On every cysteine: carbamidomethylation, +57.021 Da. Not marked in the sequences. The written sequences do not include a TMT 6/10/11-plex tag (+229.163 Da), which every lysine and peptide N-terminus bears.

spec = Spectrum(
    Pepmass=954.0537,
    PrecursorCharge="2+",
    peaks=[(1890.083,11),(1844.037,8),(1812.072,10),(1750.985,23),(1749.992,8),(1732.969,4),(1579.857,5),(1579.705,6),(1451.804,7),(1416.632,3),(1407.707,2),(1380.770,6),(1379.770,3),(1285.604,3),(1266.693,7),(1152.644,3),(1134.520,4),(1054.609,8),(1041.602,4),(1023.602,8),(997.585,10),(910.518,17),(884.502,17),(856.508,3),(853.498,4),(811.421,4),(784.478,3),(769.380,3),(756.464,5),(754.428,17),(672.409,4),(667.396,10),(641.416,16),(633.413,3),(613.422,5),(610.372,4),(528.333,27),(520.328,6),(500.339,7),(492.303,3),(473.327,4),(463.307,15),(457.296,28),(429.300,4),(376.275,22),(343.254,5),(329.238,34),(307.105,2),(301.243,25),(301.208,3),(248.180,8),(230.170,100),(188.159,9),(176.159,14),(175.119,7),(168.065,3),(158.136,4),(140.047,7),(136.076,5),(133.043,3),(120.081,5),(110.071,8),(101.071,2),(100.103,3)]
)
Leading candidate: VQAINEIGVSGFSK 0.99
Mods: only the fixed ones; Monoisotopic mass: 1906.0930 Da; Precursor error: -0.1 ppm; Cleavages seen: 13 of 13; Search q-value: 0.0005; Measured neutral mass: 1906.093 Da; Stretches of unproven order: none
Fragment assignments: intact tag 230.170, b1 329.238, b2 457.296, b3 528.333, a1 301.243, y1 376.275, b6 884.502, y7 910.518, y5 754.428, b4 641.416, y2 463.307, b7 997.585, y4 667.396, y8 1023.602, b8 1054.609, y10 1266.693, a3 500.339, a4 613.422, F immonium 120.081, y6 853.498, y3 610.372, a2 429.300, a6 856.508, y9 1152.644, y11 1379.770, Q immonium 101.071

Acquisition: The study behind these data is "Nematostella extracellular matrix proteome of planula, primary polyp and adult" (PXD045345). Source species: Nematostella vectensis. Protease: trypsin. Mass spectrometer: Q Exactive.